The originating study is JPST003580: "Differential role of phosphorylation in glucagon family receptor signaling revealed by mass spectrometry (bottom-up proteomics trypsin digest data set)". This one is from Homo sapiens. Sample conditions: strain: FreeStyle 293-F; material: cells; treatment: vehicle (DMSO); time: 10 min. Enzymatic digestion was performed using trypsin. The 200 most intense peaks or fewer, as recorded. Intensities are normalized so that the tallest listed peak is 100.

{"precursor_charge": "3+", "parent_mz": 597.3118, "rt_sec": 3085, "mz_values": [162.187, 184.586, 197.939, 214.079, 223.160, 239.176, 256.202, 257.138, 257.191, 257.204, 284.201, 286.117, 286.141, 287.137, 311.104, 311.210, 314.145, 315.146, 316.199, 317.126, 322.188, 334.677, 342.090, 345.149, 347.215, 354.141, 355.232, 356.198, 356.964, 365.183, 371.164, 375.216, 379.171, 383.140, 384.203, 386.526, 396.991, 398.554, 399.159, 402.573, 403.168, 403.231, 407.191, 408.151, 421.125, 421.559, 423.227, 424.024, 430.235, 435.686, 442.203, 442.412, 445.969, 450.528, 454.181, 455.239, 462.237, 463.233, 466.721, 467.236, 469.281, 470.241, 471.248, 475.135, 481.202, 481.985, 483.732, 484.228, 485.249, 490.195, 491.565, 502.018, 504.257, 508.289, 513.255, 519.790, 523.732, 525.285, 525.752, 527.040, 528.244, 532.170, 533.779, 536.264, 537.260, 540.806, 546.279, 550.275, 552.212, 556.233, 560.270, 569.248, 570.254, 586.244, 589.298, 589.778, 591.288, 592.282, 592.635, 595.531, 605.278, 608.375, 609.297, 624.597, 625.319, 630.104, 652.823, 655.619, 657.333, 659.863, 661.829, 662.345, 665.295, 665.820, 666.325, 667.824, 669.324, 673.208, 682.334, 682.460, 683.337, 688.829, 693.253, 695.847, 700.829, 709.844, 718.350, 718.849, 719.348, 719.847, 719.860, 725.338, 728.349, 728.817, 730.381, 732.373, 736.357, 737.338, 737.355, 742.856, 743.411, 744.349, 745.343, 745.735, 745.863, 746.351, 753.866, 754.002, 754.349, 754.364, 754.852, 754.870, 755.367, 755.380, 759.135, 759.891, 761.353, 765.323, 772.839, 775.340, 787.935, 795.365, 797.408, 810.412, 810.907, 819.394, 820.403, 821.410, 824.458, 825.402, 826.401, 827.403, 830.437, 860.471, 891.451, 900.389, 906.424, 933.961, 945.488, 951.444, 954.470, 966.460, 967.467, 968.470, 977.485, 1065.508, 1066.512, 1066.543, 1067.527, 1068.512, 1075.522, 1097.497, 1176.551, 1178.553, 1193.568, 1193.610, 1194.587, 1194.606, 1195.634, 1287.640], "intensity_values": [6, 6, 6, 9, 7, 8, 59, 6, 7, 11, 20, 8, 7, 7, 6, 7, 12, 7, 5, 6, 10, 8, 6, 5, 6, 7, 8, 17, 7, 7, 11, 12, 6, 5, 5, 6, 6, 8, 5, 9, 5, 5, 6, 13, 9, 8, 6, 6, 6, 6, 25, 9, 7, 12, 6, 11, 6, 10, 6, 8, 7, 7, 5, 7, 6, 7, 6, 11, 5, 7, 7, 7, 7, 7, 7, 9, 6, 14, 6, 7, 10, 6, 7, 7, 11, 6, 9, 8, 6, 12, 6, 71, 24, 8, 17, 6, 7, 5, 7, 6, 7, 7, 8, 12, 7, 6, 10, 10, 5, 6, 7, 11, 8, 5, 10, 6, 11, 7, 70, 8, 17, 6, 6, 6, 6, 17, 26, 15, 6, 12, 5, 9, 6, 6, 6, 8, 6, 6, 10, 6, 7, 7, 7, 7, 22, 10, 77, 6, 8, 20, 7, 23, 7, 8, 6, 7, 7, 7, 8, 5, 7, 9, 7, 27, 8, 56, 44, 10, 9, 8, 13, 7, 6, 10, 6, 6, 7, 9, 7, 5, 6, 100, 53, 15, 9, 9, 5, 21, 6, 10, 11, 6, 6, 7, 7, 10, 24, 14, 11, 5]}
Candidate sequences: {"[Carbamidomethyl]-LLANQQVFHISC[Carbamidomethyl]FR": 0.85}
Modified residues: carbamidomethylation on the N-terminus and carbamidomethylation on C12
Chemical formula: C80H124N24O21S
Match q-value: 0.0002
Protein: LIM domain and actin-binding protein 1 (LIMA1, Q9UHB6)
Position in protein: 403-416
Taxon: Homo sapiens
Stretches of unproven order: Q6-V7, S11-C12, F13-R14
Peaks accounted for: 256.202 a2; 257.204 a2 isotope; 284.201 b2; 314.145 int(ANQ); 322.188 y2; 355.232 b3; 384.203 int(VFH); 442.203 int(ANQQ); 469.281 b4; 483.732 y7^2+; 485.249 int(FHIS); 546.279 b9-NH3^2+; 569.248 y4; 570.254 y4 isotope; 652.823 y10-NH3^2+; 665.295 y5-NH3; 682.334 y5; 683.337 y5 isotope; 709.844 y11-NH3^2+; 718.350 y11^2+; 718.849 y11^2+ isotope; 719.348 y11^2+ 2nd isotope; 745.343 y12-NH3^2+; 753.866 y12^2+; 754.364 y12^2+ isotope; 754.870 y12^2+ 2nd isotope; 755.367 y12^2+ 3rd isotope; 810.412 y13^2+; 810.907 y13^2+ isotope; 819.394 y6; 820.403 y6 isotope; 821.410 y6 2nd isotope; 824.458 b7; 966.460 y7; 967.467 y7 isotope; 968.470 y7 2nd isotope; 1176.551 y9-NH3; 1193.568 y9